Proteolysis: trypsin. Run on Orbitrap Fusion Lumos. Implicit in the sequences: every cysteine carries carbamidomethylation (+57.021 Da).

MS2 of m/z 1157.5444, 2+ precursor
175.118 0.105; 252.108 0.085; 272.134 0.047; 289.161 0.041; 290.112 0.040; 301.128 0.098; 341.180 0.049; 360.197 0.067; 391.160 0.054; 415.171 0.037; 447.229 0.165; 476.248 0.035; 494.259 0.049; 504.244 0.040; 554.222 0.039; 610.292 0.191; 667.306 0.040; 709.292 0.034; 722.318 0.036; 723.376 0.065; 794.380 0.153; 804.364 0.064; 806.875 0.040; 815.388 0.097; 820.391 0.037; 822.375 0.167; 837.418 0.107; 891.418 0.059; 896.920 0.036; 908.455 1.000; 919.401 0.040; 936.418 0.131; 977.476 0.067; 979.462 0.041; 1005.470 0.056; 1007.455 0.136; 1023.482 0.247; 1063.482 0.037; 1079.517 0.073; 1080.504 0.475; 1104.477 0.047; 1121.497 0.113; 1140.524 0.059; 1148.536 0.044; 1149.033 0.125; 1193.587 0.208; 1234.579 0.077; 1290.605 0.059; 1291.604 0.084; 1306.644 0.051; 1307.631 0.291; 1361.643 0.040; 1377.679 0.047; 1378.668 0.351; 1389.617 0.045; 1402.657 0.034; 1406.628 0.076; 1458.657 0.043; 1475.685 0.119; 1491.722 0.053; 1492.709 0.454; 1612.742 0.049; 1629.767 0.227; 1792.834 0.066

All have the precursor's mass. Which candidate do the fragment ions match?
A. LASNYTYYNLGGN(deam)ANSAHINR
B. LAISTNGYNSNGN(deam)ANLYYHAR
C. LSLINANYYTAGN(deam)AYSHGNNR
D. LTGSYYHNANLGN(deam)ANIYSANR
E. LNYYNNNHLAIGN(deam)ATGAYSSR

D

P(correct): 99%
Marked peaks: y1 at 175.118, y2 at 289.161, y3 at 360.197, y4 at 447.229, y5 at 610.292, y6 at 723.376, y7 at 837.418, y8 at 908.455, y9 at 1023.482, y10 at 1080.504, y11 at 1193.587, y12 at 1307.631, y13 at 1378.668, y14 at 1492.709, y15 at 1629.767, y15(2+) at 815.388, y16 at 1792.834, y16(2+) at 896.920, b7 at 822.375, b8 at 936.418, b9 at 1007.455, b10 at 1121.497, b11 at 1234.579, b12 at 1291.604, b13 at 1406.628, y2-NH3 at 272.134, y7-NH3 at 820.391, y9-H2O at 1005.470, y10-NH3 at 1063.482, y12-NH3 at 1290.605, y13-NH3 at 1361.643, y14-NH3 at 1475.685, y15-NH3 at 1612.742, y15-NH3(2+) at 806.875, b4-H2O at 341.180, b5-H2O at 504.244, b6-H2O at 667.306, b7-H2O at 804.364, b10-NH3 at 1104.477, a7 at 794.380, a9 at 979.462, prec-H2O(2+) at 1148.536, prec-NH3(2+) at 1149.033, int HN at 252.108, int YH at 301.128, int YHN at 415.171